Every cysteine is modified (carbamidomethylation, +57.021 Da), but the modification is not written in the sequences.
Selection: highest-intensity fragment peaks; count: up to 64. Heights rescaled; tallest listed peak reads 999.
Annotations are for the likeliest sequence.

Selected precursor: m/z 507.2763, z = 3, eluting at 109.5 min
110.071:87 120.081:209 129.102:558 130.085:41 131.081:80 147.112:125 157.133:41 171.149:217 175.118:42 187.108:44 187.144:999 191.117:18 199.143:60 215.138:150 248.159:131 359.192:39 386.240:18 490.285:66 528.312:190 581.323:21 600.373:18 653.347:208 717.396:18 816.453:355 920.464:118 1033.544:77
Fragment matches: y1 (147.11); y2 (248.16); y4 (490.29); y8 (920.46); y9 (1033.54); y10++ (581.32); y12++ (653.35); b2 (215.14); b4 (359.19); b6 (600.37); y1-H2O (129.10); y1-NH3 (130.09); a2 (187.14); int IGSK (386.24)
Peptide: TIGSKIDDSLIETK (98%)
Formula: C65H114N16O25
Calculated mass: 1518.8141 Da
Cleavages seen: 7 of 13
Taxon: Pseudomonas putida

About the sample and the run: Sample organism: Pseudomonas putida KT2440. Experimental condition: strain: PaW85 (KT2440 isogenic); material: whole cells; genotype: rluA deletion; medium: M9 glucose + casamino acids; time: mid-log phase. The protease here was trypsin. Acquisition was done on LTQ Orbitrap XL.